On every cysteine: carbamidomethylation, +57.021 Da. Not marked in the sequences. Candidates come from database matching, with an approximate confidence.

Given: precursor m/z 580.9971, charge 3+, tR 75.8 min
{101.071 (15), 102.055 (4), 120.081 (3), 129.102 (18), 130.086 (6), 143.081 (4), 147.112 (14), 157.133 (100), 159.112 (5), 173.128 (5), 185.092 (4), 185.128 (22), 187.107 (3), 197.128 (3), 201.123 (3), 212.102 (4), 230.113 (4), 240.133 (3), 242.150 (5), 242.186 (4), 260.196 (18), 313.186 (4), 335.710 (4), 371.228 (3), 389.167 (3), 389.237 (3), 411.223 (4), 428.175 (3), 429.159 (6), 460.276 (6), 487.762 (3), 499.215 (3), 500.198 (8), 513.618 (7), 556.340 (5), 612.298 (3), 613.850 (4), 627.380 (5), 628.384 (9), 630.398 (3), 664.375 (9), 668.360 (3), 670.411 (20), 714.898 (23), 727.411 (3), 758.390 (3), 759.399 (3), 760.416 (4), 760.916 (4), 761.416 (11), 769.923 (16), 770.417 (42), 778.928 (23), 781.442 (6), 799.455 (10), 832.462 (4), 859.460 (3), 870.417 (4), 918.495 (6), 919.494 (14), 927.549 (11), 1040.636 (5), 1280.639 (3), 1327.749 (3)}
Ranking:
  AIQTTDALKEPLAELK (99%)
Chemical formula: C77H133N19O26
Calculated mass: 1739.9669 Da
Precursor mass error: +1.5 ppm
Intensity explained: 75%
Cleavages seen: 13 of 15
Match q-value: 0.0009
Measured neutral mass: 1739.969 Da
Specificity: one end was not made by the enzyme
Matched peaks: 147.112 -> y1, 260.196 -> y2, 389.237 -> y3, 460.276 -> y4, 670.411 -> y6, 335.710 -> y6++, 799.455 -> y7, 927.549 -> y8, 1040.636 -> y9, 556.340 -> y10++, 613.850 -> y11++, 1327.749 -> y12, 664.375 -> y12++, 714.898 -> y13++, 778.928 -> y14++, 185.128 -> b2, 313.186 -> b3, 129.102 -> y1-H2O, 130.086 -> y1-NH3, 242.186 -> y2-H2O, 371.228 -> y3-H2O, 781.442 -> y7-H2O, 769.923 -> y14-H2O++, 770.417 -> y14-NH3++, 612.298 -> b6-H2O, 668.360 -> b13-NH3++, 157.133 -> a2, 212.102 -> int QT-H2O, 230.113 -> int QT, 242.150 -> int IQ, 389.167 -> int TTDA, 411.223 -> int EPLA, 101.071 -> imm. Q, 102.055 -> imm. E

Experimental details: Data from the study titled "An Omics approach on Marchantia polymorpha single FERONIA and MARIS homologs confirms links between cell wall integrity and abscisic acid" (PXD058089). Source organism: Marchantia polymorpha. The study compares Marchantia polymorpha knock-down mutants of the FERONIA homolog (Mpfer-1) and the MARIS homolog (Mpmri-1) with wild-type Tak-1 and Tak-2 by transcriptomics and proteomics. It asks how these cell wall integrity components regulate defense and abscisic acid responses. Protease used: trypsin. Instrument used: Q Exactive Plus. Fragmentation used: HCD.